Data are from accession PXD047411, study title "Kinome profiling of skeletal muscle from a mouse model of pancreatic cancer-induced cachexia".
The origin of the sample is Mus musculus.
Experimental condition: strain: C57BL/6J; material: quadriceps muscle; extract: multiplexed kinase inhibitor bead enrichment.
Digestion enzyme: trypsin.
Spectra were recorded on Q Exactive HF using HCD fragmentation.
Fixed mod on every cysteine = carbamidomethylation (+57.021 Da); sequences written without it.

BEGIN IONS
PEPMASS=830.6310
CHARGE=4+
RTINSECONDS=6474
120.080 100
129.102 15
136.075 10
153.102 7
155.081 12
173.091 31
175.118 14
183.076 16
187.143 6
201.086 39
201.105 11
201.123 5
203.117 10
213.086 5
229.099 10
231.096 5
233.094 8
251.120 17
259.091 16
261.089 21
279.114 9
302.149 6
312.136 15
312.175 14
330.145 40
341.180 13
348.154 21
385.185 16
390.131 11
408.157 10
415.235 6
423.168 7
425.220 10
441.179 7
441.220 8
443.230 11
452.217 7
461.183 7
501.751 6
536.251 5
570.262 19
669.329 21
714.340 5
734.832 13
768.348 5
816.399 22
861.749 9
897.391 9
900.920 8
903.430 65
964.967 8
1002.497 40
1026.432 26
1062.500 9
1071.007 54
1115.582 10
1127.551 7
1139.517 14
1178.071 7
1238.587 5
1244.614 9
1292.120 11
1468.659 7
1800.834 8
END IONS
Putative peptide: EAFMEEPMTIPDKPNSEEEIVSFVEEHR
Reliability: secure
Formula: C144H219N35O51S2 | Theoretical neutral mass: 3318.5061 Da | Precursor error: -3.4 ppm | Bonds covered: 18 of 27 | Protein: Calsequestrin-1 (Casq1, O09165) | Protein's organism: Mus musculus | Cleavage: one end was not made by the enzyme | Residues the ladder does not order: E1-A2, M4-E6, P7-M8, P11-D12, P14-E18
Assignments:
| m/z | ion |
|---|---|
| 120.080 | Imm-F |
| 903.430 | y7 |
| 1071.007 | y18 2+ |
| 1002.497 | y8 |
| 330.145 | b3-H2O |
| 201.086 | b2 |
| 173.091 | a2 |
| 816.399 | y6 |
| 669.329 | y5 |
| 348.154 | b3 |
| 261.089 | internal-ME |
| 570.262 | y4 |
| 251.120 | internal-FM-CO |
| 183.076 | b2-H2O |
| 259.091 | internal-EE |
| 175.118 | y1 |
| 312.175 | y2 |
| 341.180 | internal-PDK |
| 201.105 | internal-PM-CO |
| 390.131 | internal-MEE |
| 443.230 | internal-PMTI |
| 1292.120 | y22 2+ |
| 229.099 | internal-PM |
| 408.157 | internal-FME |
| 1115.582 | y9 |
| 1062.500 | y18-NH3 2+ |
| 861.749 | y22 3+ |
| 279.114 | internal-FM |
| 1244.614 | y10 |
| 964.967 | y16 2+ |
| 900.920 | y15 2+ |
| 233.094 | internal-MT |
| 441.220 | y3 |
| 1800.834 | y15 |
| 461.183 | b4-H2O |
| 452.217 | y7 2+ |
| 1178.071 | y20 2+ |
| 1127.551 | y19 2+ |
| 501.751 | y8 2+ |
| 213.086 | internal-PD |
| 714.340 | y18 3+ |
| 231.096 | internal-EE-CO |